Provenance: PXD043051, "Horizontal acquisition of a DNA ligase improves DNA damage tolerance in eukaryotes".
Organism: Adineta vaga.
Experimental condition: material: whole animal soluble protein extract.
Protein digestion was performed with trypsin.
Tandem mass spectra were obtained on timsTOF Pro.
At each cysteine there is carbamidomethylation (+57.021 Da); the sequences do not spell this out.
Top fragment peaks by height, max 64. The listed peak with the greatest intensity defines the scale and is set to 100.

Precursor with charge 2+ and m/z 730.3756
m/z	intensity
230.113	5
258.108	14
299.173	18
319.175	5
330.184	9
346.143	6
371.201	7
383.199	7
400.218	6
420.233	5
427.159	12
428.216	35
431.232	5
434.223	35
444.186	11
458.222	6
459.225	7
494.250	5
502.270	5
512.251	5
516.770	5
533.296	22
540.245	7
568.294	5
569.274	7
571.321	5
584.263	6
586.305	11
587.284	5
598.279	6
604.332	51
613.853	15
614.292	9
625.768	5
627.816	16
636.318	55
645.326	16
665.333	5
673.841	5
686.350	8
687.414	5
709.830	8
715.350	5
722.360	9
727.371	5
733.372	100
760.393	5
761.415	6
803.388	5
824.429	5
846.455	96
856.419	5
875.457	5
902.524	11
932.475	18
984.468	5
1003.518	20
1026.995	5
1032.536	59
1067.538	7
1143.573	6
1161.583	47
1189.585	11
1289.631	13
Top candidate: AAREWIEAVTGEK - highly likely
PTMs: none; Chemical formula: C64H102N18O21; Monoisotopic mass: 1458.7467 Da; Precursor error: -6.9 ppm; Share of listed intensity explained: 49%; Bonds covered: 7 of 12; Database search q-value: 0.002; Protein match: Calponin-homology (CH) domain-containing protein (EDS130_LOCUS19563, A0A814NJ79); Location: 22-34; Observed mass: 1458.737 Da; Order not fixed by the main ion series: A1-R3, T10-K13
Explained peaks:
230.113	5	?
258.108	14	?
299.173	18	?
319.175	5	?
330.184	9	?
346.143	6	?
371.201	7	?
383.199	7	?
400.218	6	?
420.233	5	?
427.159	12	?
428.216	35	?
431.232	5	?
434.223	35	y4
444.186	11	?
458.222	6	?
459.225	7	?
494.250	5	?
502.270	5	?
512.251	5	?
516.770	5	y9^2
533.296	22	y5
540.245	7	?
568.294	5	?
569.274	7	?
571.321	5	?
584.263	6	?
586.305	11	a5
587.284	5	?
598.279	6	?
604.332	51	y6
613.853	15	?
614.292	9	b5
625.768	5	?
627.816	16	?
636.318	55	?
645.326	16	?
665.333	5	?
673.841	5	?
686.350	8	y12-NH3^2
687.414	5	?
709.830	8	?
715.350	5	y7-H2O
722.360	9	?
727.371	5	?
733.372	100	y7
760.393	5	?
761.415	6	?
803.388	5	?
824.429	5	?
846.455	96	y8
856.419	5	b7
875.457	5	?
902.524	11	?
932.475	18	?
984.468	5	?
1003.518	20	?
1026.995	5	?
1032.536	59	y9
1067.538	7	?
1143.573	6	y10-H2O
1161.583	47	y10
1189.585	11	?
1289.631	13	?